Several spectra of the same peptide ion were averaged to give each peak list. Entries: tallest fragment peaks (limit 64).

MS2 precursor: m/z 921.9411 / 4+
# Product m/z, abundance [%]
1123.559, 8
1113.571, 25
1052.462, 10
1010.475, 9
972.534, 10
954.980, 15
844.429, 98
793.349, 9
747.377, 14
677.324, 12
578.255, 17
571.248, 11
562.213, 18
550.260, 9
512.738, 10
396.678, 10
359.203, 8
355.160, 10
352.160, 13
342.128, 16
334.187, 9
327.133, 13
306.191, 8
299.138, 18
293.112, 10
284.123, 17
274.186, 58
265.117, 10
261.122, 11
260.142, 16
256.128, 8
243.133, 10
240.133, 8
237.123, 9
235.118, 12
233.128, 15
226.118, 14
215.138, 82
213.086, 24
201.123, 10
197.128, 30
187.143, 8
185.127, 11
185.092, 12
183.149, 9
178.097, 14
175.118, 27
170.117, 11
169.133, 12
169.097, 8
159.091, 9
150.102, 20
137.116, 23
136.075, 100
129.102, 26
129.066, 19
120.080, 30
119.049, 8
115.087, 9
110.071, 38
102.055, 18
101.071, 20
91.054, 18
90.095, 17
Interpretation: PDEVHVDPYLCTYYYEINN(deam)QKPPFNDVRVR (speculative, 35%) / PDEVHVDPYLCTYYYEINNQKPPFN(deam)DVRVR (speculative, 30%) / PDEVHVDPYLCTYYYEIN(deam)NQKPPFNDVRVR (speculative, 25%)
Localization is not certain.
Protein: Periplasmic oligopeptide-binding protein OppA (oppA, P23843); Protein positions: 287-316
Fragment ions (first sequence):
immonium Q 101.07
immonium E 102.06
immonium H 110.07
immonium F 120.08
immonium Y 136.08
y1 175.12
a2 185.09
b2 213.09
y2 274.19
b3 342.13
internal HVD 352.16
b7 2+ 396.68
a5 550.26
internal PPFND 571.25
b5 578.26
b6 677.32
b9 1052.46

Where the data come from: The sample material stems from Escherichia coli. The data were collected using HCD fragmentation.